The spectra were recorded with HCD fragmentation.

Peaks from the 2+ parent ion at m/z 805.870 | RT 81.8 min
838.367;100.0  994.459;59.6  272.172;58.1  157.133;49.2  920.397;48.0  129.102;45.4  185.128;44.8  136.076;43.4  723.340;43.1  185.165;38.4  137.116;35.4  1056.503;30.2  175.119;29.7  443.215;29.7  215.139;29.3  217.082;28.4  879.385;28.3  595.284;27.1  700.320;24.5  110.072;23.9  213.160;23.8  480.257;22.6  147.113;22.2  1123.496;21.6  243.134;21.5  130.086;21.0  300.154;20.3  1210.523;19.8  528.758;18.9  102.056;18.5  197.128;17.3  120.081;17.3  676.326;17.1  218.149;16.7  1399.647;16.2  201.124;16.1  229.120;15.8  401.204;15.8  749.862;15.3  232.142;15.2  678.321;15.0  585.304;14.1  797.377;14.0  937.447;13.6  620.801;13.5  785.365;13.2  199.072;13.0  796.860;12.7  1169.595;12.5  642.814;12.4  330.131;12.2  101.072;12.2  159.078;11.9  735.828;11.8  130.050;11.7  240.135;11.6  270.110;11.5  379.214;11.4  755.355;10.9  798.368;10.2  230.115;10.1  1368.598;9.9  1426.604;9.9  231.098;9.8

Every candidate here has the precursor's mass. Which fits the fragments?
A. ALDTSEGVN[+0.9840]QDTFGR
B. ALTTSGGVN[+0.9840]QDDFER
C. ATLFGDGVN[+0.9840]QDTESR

ALDTSEGVN[+0.9840]QDTFGR, option A.

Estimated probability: 95%
Peak labels:
  101.072 imm Q
  102.056 imm E
  120.081 imm F
  157.133 a2
  175.119 y1
  185.128 b2
  199.072 int DT-H2O
  201.124 int LD-CO
  217.082 int DT
  229.120 int LD
  232.142 y2
  300.154 b3
  379.214 y3
  401.204 b4
  480.257 y4
  595.284 y5
  723.340 y6
  755.355 b8-H2O
  796.860 prec-H2O++
  838.367 y7
  920.397 y8-NH3
  937.447 y8
  994.459 y9
  1123.496 y10
  1210.523 y11
  1426.604 y13